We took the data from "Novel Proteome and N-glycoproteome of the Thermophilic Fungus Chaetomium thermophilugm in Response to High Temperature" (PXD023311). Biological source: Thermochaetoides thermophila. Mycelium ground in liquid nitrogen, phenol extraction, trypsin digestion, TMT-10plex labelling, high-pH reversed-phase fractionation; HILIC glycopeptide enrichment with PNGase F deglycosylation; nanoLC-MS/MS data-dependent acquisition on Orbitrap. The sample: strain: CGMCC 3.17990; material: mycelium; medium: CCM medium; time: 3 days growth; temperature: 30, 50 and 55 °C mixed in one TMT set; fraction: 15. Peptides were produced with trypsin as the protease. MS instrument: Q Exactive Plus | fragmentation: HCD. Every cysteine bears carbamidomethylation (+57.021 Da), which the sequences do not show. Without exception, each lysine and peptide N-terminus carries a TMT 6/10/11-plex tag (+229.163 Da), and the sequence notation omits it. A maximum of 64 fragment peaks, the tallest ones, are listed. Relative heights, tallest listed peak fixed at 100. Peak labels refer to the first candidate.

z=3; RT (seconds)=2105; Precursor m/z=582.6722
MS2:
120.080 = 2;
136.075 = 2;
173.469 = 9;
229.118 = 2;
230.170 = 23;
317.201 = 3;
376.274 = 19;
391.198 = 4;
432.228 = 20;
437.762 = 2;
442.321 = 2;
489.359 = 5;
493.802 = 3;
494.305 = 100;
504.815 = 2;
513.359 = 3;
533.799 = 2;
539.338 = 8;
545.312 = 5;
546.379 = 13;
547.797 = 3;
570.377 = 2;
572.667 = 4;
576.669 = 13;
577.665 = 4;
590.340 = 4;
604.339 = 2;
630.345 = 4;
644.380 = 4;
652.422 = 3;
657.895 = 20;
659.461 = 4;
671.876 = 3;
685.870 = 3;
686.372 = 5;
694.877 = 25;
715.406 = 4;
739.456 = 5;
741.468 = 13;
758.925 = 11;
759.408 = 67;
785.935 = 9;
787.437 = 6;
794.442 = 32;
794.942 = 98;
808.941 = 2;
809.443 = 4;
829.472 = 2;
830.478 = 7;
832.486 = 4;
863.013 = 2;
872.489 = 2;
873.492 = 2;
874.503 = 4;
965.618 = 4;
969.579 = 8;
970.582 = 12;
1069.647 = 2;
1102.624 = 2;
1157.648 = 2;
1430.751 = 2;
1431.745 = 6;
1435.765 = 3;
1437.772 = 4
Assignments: no ion series assigned
Peptide candidates: not identified